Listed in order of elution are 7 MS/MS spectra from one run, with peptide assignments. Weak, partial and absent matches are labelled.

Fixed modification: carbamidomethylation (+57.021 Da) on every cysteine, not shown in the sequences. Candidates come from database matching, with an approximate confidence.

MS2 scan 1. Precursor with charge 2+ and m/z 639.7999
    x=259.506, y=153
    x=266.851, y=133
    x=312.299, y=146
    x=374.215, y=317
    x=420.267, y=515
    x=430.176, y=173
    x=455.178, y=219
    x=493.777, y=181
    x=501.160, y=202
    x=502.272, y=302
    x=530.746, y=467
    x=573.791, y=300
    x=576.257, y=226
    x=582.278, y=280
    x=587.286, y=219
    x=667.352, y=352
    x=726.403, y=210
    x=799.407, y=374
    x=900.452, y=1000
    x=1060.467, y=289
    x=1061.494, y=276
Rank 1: unidentified

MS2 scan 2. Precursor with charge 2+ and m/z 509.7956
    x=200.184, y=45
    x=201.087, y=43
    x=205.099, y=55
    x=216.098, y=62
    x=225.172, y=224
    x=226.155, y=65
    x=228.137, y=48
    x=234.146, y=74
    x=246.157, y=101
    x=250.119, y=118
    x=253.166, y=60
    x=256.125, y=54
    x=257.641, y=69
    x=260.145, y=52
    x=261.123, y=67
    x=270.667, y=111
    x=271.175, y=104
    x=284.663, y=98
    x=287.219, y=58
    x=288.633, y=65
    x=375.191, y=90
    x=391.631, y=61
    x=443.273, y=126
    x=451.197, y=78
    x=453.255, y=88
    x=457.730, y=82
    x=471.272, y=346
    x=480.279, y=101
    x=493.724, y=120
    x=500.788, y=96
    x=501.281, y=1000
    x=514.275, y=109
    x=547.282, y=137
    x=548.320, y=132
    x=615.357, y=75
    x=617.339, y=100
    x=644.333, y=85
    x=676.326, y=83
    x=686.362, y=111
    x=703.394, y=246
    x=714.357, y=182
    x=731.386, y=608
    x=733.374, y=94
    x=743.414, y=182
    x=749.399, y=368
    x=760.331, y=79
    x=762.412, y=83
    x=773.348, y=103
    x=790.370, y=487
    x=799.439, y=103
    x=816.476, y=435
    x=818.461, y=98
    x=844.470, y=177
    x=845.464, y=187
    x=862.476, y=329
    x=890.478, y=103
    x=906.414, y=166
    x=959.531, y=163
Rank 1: RINSPYIR (prob. 90%)
Marked peaks: 548.32 y4; 749.40 y6; 862.48 y7; 471.27 b4; 284.66 b5(2+); 731.39 b6; 844.47 b7; 271.18 y2-NH3; 617.34 y5-H2O; 845.46 y7-NH3; 253.17 b2-NH3; 453.26 b4-H2O; 714.36 b6-NH3; 443.27 a4; 703.39 a6; 816.48 a7; 500.79 precursor-H2O(2+); 501.28 precursor-NH3(2+); 228.14 int(IN); 261.12 int(PY)

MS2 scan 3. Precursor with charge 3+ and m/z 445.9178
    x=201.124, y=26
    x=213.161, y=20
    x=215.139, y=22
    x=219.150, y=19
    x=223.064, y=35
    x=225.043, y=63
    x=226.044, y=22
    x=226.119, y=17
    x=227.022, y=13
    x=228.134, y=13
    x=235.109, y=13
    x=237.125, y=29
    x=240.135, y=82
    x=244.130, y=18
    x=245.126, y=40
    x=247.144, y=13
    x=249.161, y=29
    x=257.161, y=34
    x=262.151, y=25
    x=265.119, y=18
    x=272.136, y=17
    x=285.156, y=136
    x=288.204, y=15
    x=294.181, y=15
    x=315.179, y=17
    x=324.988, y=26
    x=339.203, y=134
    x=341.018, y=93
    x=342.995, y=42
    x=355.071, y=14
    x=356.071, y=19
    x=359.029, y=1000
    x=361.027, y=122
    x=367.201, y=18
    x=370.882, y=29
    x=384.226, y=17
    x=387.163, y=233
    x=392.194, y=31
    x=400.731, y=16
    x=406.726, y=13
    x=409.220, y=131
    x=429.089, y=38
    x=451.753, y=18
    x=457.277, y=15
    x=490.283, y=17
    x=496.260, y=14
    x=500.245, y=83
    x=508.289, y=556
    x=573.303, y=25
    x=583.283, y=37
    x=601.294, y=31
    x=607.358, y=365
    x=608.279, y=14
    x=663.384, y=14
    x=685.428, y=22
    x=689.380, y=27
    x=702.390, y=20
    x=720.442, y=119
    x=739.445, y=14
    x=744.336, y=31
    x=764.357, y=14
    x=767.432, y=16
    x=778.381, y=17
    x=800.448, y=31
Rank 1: none found

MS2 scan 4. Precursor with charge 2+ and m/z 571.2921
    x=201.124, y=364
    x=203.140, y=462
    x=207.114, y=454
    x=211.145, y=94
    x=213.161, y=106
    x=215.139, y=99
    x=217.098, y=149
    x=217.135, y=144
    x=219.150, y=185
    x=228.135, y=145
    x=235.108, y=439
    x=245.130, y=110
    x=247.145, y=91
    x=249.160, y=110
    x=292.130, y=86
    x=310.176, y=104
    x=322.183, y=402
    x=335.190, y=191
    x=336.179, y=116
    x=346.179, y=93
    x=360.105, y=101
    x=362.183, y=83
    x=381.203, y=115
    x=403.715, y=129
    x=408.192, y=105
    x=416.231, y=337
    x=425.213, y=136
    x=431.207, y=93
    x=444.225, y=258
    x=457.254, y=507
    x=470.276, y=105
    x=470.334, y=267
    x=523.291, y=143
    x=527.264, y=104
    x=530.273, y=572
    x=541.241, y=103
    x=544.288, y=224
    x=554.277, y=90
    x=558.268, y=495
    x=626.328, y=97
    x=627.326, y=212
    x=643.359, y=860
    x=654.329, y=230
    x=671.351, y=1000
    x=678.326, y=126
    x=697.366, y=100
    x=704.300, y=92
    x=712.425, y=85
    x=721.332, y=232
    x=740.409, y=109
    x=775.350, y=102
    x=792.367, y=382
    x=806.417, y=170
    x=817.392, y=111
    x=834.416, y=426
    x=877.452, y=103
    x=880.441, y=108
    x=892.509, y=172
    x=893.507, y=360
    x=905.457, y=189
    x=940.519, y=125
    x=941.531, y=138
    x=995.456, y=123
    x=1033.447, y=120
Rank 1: no reliable match

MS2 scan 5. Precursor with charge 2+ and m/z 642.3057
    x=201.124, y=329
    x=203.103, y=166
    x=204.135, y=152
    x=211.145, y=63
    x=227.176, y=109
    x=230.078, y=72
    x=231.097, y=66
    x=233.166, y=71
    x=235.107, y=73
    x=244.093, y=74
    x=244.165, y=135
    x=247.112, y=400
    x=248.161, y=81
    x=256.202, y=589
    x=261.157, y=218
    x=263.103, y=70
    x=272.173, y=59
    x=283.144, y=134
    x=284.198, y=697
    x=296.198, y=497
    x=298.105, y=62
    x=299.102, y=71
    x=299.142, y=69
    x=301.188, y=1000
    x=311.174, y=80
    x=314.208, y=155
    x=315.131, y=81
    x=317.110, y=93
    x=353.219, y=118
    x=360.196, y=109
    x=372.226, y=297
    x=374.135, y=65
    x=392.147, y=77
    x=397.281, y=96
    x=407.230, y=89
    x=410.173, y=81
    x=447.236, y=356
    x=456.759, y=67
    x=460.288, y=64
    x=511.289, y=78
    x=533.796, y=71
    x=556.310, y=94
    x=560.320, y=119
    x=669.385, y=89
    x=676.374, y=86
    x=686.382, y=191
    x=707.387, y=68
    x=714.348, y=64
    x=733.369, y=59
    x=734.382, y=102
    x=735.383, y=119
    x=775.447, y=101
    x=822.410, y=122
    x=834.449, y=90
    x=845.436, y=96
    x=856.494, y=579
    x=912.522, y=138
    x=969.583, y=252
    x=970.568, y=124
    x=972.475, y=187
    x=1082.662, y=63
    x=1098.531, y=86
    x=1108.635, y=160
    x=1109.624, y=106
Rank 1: GQEFDFIWNK (prob. 90%)
Marked peaks: 261.16 y2; 447.24 y3; 560.32 y4; 707.39 y5; 822.41 y6; 1098.53 y8; 315.13 b3; 298.11 b3-NH3
Likely co-fragmented peptide: ISLLGLNSLAPGK (2+), giving 201.12 b2; 204.14 y2; 301.19 y3; 314.21 b3; 372.23 y4; 686.38 y7; 856.49 y9; 1082.66 y11

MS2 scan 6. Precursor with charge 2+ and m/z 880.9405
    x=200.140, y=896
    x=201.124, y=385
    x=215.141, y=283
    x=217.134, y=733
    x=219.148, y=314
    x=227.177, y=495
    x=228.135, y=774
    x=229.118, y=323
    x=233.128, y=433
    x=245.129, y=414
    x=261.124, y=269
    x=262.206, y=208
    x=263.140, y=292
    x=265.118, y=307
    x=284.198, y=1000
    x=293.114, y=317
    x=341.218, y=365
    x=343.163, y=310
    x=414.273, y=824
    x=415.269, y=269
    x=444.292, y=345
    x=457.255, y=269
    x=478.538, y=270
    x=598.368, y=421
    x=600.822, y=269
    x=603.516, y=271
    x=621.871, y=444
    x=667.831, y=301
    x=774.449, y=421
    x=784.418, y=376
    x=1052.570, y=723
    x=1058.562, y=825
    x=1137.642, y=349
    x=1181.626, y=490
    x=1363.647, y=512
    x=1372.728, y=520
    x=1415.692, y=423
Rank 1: not identified

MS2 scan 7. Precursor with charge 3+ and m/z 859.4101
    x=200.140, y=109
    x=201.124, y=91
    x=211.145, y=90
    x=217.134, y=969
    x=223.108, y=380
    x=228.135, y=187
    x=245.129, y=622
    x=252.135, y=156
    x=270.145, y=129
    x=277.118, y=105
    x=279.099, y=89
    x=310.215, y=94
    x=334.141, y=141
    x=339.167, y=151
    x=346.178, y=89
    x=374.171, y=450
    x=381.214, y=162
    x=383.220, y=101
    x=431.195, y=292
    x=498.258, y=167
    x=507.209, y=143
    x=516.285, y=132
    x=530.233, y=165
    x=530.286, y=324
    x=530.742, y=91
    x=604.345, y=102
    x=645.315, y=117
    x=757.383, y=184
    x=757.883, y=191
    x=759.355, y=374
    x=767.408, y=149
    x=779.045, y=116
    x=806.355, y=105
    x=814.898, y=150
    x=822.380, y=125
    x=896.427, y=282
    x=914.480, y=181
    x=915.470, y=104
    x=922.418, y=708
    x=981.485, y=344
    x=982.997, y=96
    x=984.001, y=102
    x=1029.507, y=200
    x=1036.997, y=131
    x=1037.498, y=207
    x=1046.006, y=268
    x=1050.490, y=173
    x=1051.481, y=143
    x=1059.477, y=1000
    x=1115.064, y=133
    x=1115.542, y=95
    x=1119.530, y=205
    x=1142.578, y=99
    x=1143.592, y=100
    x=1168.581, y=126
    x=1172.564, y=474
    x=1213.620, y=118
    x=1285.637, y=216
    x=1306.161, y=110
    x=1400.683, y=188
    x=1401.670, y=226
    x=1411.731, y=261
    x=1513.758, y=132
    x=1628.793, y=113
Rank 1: no reliable match

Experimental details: The analysed material came from Galleria mellonella. The study asks whether wax worm (Galleria mellonella larva) saliva and its enzymes oxidize and depolymerize polyethylene. Saliva proteins were profiled by shotgun proteomics, and fractions from size exclusion and ion exchange chromatography were analysed to narrow down candidate oxidases. Sample details: material: saliva; time: larva; medium: beeswax. Proteins were digested with trypsin. The mass spectrometer used for acquisition was Q Exactive HF.